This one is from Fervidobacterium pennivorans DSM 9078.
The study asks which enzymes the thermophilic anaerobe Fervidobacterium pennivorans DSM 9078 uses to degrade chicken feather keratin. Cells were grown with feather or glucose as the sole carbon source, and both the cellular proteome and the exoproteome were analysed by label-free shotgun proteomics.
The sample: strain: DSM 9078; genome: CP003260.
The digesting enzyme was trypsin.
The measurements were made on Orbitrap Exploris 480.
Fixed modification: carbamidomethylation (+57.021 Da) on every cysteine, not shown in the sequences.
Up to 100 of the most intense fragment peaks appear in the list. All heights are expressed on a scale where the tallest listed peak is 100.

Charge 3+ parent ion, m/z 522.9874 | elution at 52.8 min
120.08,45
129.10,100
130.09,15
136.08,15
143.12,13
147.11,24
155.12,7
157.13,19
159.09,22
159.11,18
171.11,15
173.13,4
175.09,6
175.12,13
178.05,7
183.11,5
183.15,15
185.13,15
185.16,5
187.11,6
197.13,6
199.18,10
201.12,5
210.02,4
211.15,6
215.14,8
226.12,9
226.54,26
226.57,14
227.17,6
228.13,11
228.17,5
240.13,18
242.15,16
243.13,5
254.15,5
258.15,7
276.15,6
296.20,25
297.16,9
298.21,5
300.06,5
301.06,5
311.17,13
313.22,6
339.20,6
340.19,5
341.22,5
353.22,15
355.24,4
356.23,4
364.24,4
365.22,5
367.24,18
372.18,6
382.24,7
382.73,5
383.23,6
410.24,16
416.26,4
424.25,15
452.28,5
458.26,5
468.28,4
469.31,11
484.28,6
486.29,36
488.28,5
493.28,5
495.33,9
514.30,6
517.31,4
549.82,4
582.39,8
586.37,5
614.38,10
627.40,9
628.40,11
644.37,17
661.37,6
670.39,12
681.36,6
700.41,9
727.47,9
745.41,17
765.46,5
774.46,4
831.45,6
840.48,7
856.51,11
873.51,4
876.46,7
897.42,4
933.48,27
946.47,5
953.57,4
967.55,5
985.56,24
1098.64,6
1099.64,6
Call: KVAGLIEEIKPLEK [very high, 99%]
Modifications: none; Formula: C72H127N17O21; Matched intensity: 37%; Backbone bonds with an ion: 10 of 13; From protein: DNA polymerase III PolC-type (polC, H9UEM6); Position in protein: 756-769; Residues the ladder does not order: K1-V2, A3-G4, P11-L12
Marked peaks: 129.10: y1-H2O, 130.09: y1-NH3, 147.11: y1, 211.15: b2-NH3, 228.13: int. VAG, 228.17: b2, 242.15: int. AGL, 258.15: y2-H2O, 276.15: y2, 339.20: b4-NH3, 340.19: int. PLE, 341.22: int. VAGL, 355.24: y6-H2O++, 356.23: b4, 364.24: y6++, 372.18: int. IEE, 452.28: b5-NH3, 468.28: y4-H2O, 469.31: b5, 484.28: y8-H2O++, 486.29: y4, 493.28: y8++, 517.31: prec-NH3+++, 549.82: y9++, 582.39: b6, 614.38: y5, 670.39: y12++, 727.47: y6, 840.48: b8, 856.51: y7, 953.57: b9, 967.55: y8-H2O, 985.56: y8, 1098.64: y9, 1099.64: y9 iso1
Probably mixed in: IGMTGVELAR (2+, m/z 523.79): 171.11: b2, 175.12: y1, 488.28: y4, 644.37: y6, 745.41: y7, 876.46: y8, 933.48: y9